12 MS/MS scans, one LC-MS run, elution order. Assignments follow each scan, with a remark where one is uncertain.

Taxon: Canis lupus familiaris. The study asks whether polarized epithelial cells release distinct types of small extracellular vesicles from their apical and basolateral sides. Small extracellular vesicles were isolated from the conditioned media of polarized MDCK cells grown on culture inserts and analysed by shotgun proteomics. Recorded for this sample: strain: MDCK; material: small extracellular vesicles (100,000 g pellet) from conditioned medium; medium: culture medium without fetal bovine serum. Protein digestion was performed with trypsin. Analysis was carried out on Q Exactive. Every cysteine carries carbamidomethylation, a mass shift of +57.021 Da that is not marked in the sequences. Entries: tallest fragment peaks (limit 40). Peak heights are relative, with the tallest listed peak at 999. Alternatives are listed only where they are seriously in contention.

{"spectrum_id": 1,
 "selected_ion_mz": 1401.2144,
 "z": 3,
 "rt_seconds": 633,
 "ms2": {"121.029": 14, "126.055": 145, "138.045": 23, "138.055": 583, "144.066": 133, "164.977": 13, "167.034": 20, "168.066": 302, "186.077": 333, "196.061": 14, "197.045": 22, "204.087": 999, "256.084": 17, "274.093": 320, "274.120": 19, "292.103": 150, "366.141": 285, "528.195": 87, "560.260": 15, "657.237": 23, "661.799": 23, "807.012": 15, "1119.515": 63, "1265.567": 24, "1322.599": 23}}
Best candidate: unassigned

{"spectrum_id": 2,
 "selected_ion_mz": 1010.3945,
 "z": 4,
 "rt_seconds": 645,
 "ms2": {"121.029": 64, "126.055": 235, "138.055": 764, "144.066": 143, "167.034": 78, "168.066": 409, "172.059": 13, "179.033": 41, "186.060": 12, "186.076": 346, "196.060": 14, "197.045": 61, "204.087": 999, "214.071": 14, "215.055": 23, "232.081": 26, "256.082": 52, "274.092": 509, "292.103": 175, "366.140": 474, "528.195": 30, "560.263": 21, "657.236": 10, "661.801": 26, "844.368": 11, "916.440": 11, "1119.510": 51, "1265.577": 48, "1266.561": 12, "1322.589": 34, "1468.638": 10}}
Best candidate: none found

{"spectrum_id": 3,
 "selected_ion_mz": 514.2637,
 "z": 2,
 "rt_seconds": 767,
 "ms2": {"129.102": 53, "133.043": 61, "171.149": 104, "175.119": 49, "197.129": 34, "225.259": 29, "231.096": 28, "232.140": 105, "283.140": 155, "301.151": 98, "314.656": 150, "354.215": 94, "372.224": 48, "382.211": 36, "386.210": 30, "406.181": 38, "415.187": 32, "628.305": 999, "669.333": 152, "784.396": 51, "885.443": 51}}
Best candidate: AAKEGPDSPR (confidence 0.45)
Fragment ions: 175.119 is y1; 314.656 is y6(2+); 382.211 is b4-H2O; 628.305 is y6; 885.443 is y8

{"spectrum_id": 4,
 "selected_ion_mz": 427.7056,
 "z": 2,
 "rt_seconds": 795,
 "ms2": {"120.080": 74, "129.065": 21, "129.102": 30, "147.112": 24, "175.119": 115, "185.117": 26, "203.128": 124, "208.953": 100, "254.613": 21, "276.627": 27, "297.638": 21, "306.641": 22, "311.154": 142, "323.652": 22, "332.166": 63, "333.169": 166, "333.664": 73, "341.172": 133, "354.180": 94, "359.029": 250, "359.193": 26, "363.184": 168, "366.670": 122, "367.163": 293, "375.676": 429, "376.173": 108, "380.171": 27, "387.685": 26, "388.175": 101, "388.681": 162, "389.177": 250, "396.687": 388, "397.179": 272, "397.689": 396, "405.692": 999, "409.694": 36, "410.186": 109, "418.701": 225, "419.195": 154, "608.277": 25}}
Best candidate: not identified

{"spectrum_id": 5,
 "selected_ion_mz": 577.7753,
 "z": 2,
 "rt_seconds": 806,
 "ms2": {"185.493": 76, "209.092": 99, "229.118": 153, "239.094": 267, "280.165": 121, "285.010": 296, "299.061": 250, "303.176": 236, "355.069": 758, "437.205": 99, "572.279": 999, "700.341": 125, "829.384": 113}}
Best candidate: EPVEQPGDGAR (confidence 0.90)
Fragment ions: 209.092 is b2-H2O; 229.118 is internal VE; 303.176 is y3; 437.205 is b4-H2O; 572.279 is y6; 700.341 is y7; 829.384 is y8

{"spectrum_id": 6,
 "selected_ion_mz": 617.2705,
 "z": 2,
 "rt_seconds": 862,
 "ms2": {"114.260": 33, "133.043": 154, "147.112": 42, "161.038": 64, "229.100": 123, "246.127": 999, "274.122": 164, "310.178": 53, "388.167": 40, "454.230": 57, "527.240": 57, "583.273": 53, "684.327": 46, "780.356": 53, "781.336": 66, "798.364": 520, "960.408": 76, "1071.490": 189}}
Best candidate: unknown

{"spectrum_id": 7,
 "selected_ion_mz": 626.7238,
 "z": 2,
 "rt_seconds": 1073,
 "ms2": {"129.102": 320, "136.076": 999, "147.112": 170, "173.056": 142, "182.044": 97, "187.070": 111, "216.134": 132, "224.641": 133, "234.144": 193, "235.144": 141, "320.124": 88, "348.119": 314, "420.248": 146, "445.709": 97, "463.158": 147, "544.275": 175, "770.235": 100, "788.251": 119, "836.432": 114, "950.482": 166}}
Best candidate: no confident match

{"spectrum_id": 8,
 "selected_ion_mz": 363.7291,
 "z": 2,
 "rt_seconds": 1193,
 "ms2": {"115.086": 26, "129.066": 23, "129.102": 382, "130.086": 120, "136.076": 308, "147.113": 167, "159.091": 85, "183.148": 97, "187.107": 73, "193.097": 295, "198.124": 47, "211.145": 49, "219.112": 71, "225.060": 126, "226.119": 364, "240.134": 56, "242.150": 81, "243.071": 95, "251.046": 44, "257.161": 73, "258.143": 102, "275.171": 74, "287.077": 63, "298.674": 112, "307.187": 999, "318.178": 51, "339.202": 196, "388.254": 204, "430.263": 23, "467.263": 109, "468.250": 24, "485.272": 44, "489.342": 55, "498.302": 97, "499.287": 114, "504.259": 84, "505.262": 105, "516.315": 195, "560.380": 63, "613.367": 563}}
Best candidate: no peptide assigned

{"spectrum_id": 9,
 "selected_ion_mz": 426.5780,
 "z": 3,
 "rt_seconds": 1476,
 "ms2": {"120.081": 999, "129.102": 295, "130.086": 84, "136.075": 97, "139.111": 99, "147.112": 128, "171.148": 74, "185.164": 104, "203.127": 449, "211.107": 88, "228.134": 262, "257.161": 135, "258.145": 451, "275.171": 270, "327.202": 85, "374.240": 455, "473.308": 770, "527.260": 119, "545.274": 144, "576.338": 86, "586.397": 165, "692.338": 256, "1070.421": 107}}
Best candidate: GKGASGSFIVVQK (confidence 0.99)
Fragment ions: 120.081 is immonium F; 129.102 is y1-H2O; 130.086 is y1-NH3; 147.112 is y1; 228.134 is internal VQ; 257.161 is y2-H2O; 258.145 is y2-NH3; 275.171 is y2; 327.202 is internal VVQ; 374.240 is y3; 473.308 is y4; 527.260 is b7-H2O; 545.274 is b7; 586.397 is y5; 692.338 is b8

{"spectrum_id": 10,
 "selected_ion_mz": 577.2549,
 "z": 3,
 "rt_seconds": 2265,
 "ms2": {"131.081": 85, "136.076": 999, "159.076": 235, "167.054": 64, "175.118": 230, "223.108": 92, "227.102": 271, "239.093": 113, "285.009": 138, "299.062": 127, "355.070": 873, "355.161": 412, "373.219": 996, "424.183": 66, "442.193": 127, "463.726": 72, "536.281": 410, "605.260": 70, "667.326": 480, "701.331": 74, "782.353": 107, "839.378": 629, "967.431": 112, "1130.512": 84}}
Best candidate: ASPEQSYQGDMYPTR (confidence 0.99)
Fragment ions: 131.081 is a2; 136.076 is immonium Y; 159.076 is b2; 175.118 is y1; 227.102 is internal PE; 355.161 is internal PEQ; 373.219 is y3; 442.193 is internal SPEQ; 536.281 is y4; 605.260 is internal PEQSY; 667.326 is y5; 782.353 is y6; 839.378 is y7; 967.431 is y8; 1130.512 is y9

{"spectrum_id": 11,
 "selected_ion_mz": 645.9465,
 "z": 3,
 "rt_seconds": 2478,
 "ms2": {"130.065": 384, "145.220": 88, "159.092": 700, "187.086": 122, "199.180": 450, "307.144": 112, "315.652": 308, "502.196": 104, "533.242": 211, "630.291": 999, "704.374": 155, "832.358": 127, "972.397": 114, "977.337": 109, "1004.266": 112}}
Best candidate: LICSGDGEWSSNPPECK (confidence 0.90)
Fragment ions: 159.092 is immonium W; 199.180 is a2; 307.144 is y2; 315.652 is y5(2+); 533.242 is y4; 630.291 is y5; 832.358 is b8

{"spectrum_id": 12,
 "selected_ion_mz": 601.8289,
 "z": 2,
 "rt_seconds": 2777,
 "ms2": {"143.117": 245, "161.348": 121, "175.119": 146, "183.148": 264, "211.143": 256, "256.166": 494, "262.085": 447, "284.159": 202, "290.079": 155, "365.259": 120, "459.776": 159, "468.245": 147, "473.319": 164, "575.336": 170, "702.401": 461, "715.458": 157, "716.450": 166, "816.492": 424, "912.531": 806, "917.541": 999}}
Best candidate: unknown